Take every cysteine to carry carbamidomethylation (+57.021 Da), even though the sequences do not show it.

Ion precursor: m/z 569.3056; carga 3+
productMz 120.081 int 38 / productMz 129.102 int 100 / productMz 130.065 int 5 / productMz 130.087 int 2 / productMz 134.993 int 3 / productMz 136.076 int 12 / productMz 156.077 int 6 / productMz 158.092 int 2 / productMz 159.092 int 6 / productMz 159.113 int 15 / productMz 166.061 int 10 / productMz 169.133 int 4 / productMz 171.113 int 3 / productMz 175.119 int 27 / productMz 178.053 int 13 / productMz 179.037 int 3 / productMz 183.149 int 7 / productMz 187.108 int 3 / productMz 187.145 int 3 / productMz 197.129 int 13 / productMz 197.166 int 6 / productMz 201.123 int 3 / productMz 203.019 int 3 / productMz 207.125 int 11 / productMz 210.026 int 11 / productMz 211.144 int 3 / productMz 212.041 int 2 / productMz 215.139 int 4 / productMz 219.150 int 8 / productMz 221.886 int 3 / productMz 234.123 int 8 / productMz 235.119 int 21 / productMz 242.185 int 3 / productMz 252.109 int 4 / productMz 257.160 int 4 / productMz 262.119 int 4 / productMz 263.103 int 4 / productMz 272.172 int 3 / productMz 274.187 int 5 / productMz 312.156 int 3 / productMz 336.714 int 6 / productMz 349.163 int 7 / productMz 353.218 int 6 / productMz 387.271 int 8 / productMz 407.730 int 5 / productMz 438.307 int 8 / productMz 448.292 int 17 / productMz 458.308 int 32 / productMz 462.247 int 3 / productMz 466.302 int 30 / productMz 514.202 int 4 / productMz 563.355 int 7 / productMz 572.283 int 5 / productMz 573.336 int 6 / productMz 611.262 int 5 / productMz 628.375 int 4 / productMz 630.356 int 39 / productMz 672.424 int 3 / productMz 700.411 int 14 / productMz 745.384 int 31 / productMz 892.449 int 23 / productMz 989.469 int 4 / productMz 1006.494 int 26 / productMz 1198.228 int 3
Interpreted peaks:
175.119 → y1
274.187 → y2
387.271 → y3
458.308 → y4
573.336 → y5
630.356 → y6
745.384 → y7
892.449 → y8
1006.494 → y9
572.283 → y10^2
353.218 → b3
466.302 → b4
563.355 → b5
700.411 → b6
407.730 → b7^2
158.092 → y1-17
257.160 → y2-17
989.469 → y9-17
448.292 → b4-18
197.129 → a2
438.307 → a4
672.424 → a6
183.149 → LP-28 internal
207.125 → PH-28 internal
211.144 → LP internal
234.123 → NF-28 internal
235.119 → PH internal
242.185 → LK internal
252.109 → HN internal
262.119 → NF internal
263.103 → FD internal
349.163 → PHN internal
462.247 → LPHN internal
514.202 → HNFD internal
120.081 → F immonium
Possible identities:
#1 (pyro)-QLKLPHNFDGDALVR, probability 99%
Chemical formula: C77H120N22O22
Precursor mass error: +0.1 ppm
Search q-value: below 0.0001
Stretches of unproven order: Q1-K3

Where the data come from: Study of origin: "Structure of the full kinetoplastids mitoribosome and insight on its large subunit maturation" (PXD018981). Organisms in this study: Leishmania tarentolae and Trypanosoma cruzi cruzi. Peptides were produced with trypsin as the protease. The fragmentation method was HCD, and the measurements were made on Q Exactive.